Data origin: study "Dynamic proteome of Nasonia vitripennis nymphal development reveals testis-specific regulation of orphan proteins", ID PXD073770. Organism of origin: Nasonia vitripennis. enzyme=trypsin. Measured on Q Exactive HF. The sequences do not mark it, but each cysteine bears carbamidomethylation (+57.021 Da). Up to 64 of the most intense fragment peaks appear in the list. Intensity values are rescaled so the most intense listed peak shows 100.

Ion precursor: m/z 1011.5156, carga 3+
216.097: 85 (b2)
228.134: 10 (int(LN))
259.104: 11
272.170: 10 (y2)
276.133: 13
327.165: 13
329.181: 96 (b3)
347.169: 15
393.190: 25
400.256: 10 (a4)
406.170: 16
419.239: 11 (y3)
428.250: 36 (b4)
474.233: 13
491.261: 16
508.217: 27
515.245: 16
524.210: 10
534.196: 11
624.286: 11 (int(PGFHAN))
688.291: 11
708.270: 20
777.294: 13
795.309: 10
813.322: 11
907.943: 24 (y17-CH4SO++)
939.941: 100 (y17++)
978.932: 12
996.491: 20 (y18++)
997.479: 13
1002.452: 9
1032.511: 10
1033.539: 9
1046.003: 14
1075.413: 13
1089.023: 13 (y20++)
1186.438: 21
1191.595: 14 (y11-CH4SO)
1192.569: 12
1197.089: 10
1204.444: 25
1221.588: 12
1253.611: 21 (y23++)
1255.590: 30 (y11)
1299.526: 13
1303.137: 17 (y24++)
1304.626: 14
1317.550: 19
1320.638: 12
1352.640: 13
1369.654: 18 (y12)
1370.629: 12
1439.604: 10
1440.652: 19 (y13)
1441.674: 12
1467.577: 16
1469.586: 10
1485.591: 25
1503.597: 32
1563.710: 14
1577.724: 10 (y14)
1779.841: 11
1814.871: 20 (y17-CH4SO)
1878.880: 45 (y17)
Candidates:
1. SQLVVDTLNAIPGFHANPAM[Oxidation]GAMYVFPR, low
2. SQLVVDTLNAIPGFHANPAMGAM[Oxidation]YVFPR, very low
Localization is not certain.
Species: Nasonia vitripennis